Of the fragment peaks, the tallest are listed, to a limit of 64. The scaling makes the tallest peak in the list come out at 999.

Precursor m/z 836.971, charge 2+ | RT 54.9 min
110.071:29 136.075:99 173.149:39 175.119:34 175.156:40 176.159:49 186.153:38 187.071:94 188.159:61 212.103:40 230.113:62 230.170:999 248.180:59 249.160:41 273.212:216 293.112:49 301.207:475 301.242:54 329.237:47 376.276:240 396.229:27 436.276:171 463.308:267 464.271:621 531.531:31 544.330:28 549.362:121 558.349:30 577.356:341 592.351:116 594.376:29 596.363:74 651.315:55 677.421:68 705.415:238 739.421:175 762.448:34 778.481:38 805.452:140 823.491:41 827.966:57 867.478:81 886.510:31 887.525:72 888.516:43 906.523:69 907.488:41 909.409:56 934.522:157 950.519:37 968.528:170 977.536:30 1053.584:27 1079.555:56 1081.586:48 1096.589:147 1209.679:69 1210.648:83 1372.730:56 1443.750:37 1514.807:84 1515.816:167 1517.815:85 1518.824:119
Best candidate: (tmt)-AYIQTQFESK(tmt) 0.99
Mods: a TMT 6/10/11-plex tag on the N-terminus and a TMT 6/10/11-plex tag on K10
Monoisotopic mass: 1671.9238 Da
Share of listed intensity explained: 72%
Cleavages seen: 9 of 9
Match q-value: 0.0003
Neutral mass: 1671.927 Da
Annotation: 136.075 = Imm-Y; 212.103 = int(QT-H2O); 230.113 = int(QT); 230.170 = whole tag; 273.212 = a1; 301.207 = b1; 376.276 = y1; 436.276 = a2; 463.308 = y2; 464.271 = b2; 549.362 = a3; 577.356 = b3; 592.351 = y3; 677.421 = a4; 705.415 = b4; 739.421 = y4; 827.966 = precursor-H2O^2; 867.478 = y5; 906.523 = a6; 934.522 = b6; 950.519 = y6-H2O; 968.528 = y6; 1079.555 = y7-NH3; 1081.586 = b7; 1096.589 = y7; 1209.679 = y8; 1372.730 = y9

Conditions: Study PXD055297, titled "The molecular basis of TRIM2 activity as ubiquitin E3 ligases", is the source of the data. Organisms in this study: Homo sapiens and Mus musculus. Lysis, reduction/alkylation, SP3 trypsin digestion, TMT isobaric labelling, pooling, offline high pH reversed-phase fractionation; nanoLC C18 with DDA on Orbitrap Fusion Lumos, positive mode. Conditions of this sample: method: TMT isobaric labelling, high pH reversed-phase fractionation, nanoLC-MS/MS DDA; fraction: fraction 3. Enzymatic digestion was performed using trypsin. Precursor fragmentation: HCD.